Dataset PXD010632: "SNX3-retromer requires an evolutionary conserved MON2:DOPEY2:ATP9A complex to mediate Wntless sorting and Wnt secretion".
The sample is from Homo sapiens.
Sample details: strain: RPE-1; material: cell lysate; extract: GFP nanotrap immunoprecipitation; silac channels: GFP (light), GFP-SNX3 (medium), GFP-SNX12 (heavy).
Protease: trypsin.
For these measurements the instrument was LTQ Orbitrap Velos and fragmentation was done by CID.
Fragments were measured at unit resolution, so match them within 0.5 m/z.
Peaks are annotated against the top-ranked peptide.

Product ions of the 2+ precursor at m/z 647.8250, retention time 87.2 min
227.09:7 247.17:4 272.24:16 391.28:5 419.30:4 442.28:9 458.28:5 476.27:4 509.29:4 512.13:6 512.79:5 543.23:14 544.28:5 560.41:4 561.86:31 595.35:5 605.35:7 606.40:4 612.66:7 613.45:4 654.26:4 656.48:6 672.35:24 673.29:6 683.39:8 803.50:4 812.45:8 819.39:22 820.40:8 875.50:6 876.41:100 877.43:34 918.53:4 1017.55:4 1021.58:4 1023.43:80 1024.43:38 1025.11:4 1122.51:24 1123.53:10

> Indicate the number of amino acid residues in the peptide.
Residue count: 12.

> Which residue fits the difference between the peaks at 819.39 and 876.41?
The gap is 57.02, which matches glycine (G), residue mass 57.02.

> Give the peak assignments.
876.41 y8, 1023.43 y9, 1024.43 y9 13C, 877.43 y8 13C, 561.86 y10^2, 672.35 y6, 1122.51 y10, 819.39 y7, 272.24 b3, 543.23 y5, 1123.53 y10 13C, 442.28 y4, 820.40 y7 13C, 605.35 b6-18, 673.29 y6 13C, 595.35 a6, 458.28 b5-18, 391.28 a4, 544.28 y5 13C, 654.26 y6-18, 476.27 b5, 419.30 b4, 606.40 b6-18 13C

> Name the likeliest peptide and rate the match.
1. TAVFGFETSEAK[Label:13C(6)15N(2)] | near certain, 99%

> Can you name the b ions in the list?
b3, b4 and b5.

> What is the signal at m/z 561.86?
Assignment for m/z 561.86: y10^2, i.e. the last 10 residues (VFGFETSEAK), charge 2+.